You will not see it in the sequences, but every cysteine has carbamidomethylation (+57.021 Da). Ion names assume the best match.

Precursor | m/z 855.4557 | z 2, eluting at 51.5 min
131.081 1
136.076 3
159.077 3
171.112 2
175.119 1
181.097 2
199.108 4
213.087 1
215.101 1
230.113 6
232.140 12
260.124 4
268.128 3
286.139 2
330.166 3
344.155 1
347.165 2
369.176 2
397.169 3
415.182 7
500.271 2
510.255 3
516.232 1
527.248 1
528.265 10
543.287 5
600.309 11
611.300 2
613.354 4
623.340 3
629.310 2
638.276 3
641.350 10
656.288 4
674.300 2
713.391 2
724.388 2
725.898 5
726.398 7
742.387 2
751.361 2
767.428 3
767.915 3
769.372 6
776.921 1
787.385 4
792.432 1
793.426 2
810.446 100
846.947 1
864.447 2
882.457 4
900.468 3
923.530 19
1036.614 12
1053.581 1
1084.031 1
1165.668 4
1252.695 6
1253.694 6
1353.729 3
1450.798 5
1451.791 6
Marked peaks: a2 = 131.08 | b2 = 159.08 | LG internal = 171.11 | y1 = 175.12 | TP-H2O internal = 181.10 | TP internal = 199.11 | VD internal = 215.10 | y2 = 232.14 | b3 = 260.12 | PTS-H2O internal = 268.13 | PTS internal = 286.14 | SEL internal = 330.17 | y3 = 347.17 | GPVD internal = 369.18 | PTSE internal = 415.18 | b6-H2O = 527.25 | PTSEL internal = 528.27 | y5 = 543.29 | y6 = 600.31 | PTSELL internal = 641.35 | b7-H2O = 656.29 | b7 = 674.30 | y7 = 713.39 | y14 2+ = 725.90 | y14 2+ iso1 = 726.40 | y15-NH3 2+ = 767.92 | b8-H2O = 769.37 | b8 = 787.39 | y8-H2O = 792.43 | y8-NH3 = 793.43 | y8 = 810.45 | prec-NH3 2+ = 846.95 | b9-H2O = 882.46 | b9 = 900.47 | y9 = 923.53 | y10 = 1036.61 | y11 = 1165.67 | y12 = 1252.70 | y12 iso1 = 1253.69 | y13 = 1353.73 | y14 = 1450.80 | y14 iso1 = 1451.79
Top candidate: SATPTSELLPLGPVDGR (99%)
Theoretical neutral mass: 1708.8996 Da; Error: -1.6 ppm; Share of listed intensity explained: 86%; Backbone bonds with an ion: 14 of 16; Source protein: Pleckstrin homology domain-containing family G member 5 (PLEKHG5, O94827); Location: 795-811; Species: Homo sapiens; Order taken from the database: S1-A2, P13-V14

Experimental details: The sample was obtained from Homo sapiens. Fragmentation technique: HCD.